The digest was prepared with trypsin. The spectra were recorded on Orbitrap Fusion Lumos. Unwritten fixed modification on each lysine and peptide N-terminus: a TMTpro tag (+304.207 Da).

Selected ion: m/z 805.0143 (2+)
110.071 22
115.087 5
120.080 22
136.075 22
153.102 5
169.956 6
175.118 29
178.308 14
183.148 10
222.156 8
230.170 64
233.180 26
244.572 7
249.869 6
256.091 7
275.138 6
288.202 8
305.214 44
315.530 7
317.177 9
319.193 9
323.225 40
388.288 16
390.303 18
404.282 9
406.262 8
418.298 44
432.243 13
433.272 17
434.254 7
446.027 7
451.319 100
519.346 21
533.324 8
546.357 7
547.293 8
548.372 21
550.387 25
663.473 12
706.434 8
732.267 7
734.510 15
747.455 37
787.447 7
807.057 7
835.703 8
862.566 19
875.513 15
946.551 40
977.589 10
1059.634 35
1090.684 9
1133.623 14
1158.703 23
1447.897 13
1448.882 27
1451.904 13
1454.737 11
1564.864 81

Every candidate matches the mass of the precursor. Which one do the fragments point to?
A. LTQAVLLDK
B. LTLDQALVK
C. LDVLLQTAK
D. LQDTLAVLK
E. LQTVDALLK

Which one? B, LTLDQALVK.

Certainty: high, 99%
Annotation: tag ion at 305.214 | a1 at 390.303 | b1 at 418.298 | y1 at 451.319 | b2 at 519.346 | y2 at 550.387 | y3 at 663.473 | y4 at 734.510 | b4 at 747.455 | y5 at 862.566 | b5 at 875.513 | b6 at 946.551 | y6 at 977.589 | b7 at 1059.634 | y7 at 1090.684 | b8 at 1158.703